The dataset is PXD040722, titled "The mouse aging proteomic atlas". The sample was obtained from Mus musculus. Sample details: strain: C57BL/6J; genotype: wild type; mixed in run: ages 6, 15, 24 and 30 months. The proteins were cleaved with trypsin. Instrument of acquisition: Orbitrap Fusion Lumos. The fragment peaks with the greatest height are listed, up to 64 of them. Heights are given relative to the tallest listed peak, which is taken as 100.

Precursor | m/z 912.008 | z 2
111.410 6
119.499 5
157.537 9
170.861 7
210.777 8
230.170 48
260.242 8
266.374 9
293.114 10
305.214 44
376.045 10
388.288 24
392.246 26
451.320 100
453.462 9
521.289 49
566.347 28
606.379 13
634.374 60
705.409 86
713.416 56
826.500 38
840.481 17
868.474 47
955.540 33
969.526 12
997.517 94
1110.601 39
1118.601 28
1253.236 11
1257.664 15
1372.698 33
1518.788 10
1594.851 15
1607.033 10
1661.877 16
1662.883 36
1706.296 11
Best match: [+304.2071]-SELAYEIFDK[+304.2071]
P(correct): 99%
Molecular formula: C72[13C]14H133N13[15N]4O25 | Calculated mass: 1822.0010 Da | Explained intensity: 77% | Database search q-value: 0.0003 | Observed mass: 1822.001 Da | Stretches of unproven order: none
Peak labels: internal-YE 293.114; tag ion 305.214; b1 392.246; y1 451.320; b2 521.289; y2 566.347; a3 606.379; b3 634.374; b4 705.409; y3 713.416; y4 826.500; a5 840.481; b5 868.474; y5 955.540; a6 969.526; b6 997.517; b7 1110.601; y6 1118.601; b8 1257.664; b9 1372.698